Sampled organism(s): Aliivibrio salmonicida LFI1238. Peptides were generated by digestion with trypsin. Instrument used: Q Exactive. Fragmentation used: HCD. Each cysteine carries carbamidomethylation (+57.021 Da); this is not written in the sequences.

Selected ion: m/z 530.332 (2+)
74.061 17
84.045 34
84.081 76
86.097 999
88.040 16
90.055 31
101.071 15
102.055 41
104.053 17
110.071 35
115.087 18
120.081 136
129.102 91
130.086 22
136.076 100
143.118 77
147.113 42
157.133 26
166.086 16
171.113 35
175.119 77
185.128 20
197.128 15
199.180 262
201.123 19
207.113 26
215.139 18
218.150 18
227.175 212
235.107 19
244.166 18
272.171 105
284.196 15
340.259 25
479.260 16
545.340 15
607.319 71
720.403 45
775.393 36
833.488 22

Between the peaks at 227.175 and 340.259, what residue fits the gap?
Taking the difference yields 113.084, in agreement with leucine or isoleucine (L/I), residue mass 113.084.

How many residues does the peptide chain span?
Number of residues: 11.

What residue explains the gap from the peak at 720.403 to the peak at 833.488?
The spacing of 113.085 matches leucine or isoleucine (L/I), whose residue mass is 113.084.

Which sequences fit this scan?
1) LLIIGAGGFAK: 99%

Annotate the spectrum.
imm(L/I) 86.097
a2 199.180
b2 227.175
imm(F) 120.081
y1-H2O 129.102
IG-CO internal 143.118
imm(K-NH3) 84.081
y7 607.319
y8 720.403
y1 147.113
IG internal 171.113
b3 340.259
y1-NH3 130.086
y9 833.488
y2-NH3 201.123
y2 218.150
y5 479.260
IIG internal 284.196

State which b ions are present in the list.
b2 and b3.

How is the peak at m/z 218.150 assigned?
The peak at m/z 218.150 is the ion y2, which here means the last 2 residues (AK), charge 1+.

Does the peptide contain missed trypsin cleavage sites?
No, none.